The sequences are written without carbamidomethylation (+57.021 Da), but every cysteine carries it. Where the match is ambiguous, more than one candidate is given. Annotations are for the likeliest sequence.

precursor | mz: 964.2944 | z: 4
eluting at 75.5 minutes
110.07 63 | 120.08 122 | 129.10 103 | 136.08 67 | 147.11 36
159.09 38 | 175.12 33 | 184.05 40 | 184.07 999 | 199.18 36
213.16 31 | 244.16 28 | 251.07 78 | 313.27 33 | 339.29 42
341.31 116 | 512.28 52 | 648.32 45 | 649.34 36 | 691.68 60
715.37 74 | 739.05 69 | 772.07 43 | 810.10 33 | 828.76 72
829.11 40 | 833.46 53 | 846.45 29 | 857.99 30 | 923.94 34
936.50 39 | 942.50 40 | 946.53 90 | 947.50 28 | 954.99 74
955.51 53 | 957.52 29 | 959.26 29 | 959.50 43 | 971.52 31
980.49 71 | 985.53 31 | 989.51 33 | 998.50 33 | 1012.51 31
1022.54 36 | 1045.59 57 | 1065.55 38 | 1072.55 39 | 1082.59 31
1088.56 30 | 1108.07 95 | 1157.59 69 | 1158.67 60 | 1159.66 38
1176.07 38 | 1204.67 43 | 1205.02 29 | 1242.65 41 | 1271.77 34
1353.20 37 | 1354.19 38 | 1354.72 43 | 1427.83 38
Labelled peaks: 147.11 = y1 +K; 244.16 = y2 +P; 512.28 = y5 +PGN; 649.34 = y6 +H; 833.46 = y8 +AI; 946.53 = y9 +L; 1158.67 = y11 +LV; 1271.77 = y12 +I; 923.94 = b17^2+; 980.49 = b18^2+ +I; 691.68 = b19^3+ +I; 1072.55 = b20^2+ +A; 715.37 = b20^3+; 1108.07 = b21^2+ +A; 739.05 = b21^3+; 1157.59 = b22^2+ +V; 772.07 = b22^3+; 1242.65 = b24^2+ +LG; 828.76 = b24^3+; 129.10 = y1-18; 1082.59 = b11-18; 110.07 = Imm-H; 136.08 = Imm-Y
Best hit: ASGRLGTRAMVYYMSTTIIAAVLGVILVLAIHPGNPK
Match confidence: strong, 90%
Molecular formula: C175H293N47O46S2
Calculated mass: 3853.1474 Da
Matched intensity: 33%
Cleavages seen: 15 of 36
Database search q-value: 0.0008
Measured neutral mass: 3853.148 Da
Order taken from the database: A1-T17, L23-G24, L27-V28, A30-I31, P33-N35

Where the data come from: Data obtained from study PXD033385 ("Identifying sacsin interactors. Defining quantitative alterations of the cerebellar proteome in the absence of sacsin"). The study covers Homo sapiens and Mus musculus. Conditions of this sample: strain: C57BL/6; material: cerebellum; genotype: wild type; extract: whole tissue lysate (8 M urea); method: Orbitrap Exploris 480. Digestion was done with trypsin. The spectra were recorded with HCD fragmentation.